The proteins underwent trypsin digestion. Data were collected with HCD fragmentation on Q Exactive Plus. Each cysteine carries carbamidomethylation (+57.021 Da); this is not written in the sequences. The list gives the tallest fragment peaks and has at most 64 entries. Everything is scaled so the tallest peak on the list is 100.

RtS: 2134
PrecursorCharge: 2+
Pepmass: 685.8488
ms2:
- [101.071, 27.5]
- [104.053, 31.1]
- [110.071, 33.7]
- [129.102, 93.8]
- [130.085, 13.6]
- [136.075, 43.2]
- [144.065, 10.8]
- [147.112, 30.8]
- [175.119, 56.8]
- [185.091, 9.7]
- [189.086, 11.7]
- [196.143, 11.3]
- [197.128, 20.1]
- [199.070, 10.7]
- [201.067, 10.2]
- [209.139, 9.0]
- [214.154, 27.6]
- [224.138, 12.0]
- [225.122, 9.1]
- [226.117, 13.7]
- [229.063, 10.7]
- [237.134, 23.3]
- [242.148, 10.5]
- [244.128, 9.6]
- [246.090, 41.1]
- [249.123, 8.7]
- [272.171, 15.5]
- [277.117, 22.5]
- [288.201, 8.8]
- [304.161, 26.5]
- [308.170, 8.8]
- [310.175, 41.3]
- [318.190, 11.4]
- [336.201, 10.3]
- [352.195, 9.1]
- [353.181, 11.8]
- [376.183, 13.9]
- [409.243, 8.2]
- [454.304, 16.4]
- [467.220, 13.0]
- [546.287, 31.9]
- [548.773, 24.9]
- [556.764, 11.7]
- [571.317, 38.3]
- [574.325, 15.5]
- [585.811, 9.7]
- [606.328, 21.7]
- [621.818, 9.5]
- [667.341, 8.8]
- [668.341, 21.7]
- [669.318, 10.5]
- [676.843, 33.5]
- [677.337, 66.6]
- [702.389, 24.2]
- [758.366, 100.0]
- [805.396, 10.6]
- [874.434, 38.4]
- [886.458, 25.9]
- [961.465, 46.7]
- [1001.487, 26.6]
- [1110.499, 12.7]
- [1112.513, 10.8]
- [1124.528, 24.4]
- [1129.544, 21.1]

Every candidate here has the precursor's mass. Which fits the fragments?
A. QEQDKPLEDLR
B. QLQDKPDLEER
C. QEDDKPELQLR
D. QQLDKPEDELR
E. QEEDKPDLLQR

Option: B; peptide: QLQDKPDLEER. Looking at matched b and y ions, we get 3 for A, 9 for B, 3 for C, 6 for D and 2 for E.

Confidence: confident, 99%
Annotated peaks:
| m/z | ion |
|---|---|
| 175.12 | y1 |
| 304.16 | y2 |
| 546.29 | y4 |
| 758.37 | y6 |
| 886.46 | y7 |
| 1001.49 | y8 |
| 1129.54 | y9 |
| 621.82 | y10 2+ |
| 242.15 | b2 |
| 1112.51 | y9-NH3 |
| 556.76 | y9-NH3 2+ |
| 224.14 | b2-H2O |
| 225.12 | b2-NH3 |
| 352.20 | b3-H2O |
| 353.18 | b3-NH3 |
| 467.22 | b4-H2O |
| 101.07 | a1 |
| 214.15 | a2 |
| 676.84 | precursor-H2O 2+ |
| 677.34 | precursor-NH3 2+ |
Apparently also in the isolation window: MNYSGDQGQTIR (2+, m/z 685.31): b2 246.09, y2 288.20, y5 574.33, y6 702.39, y8 874.43, y9 961.47, y10 1124.53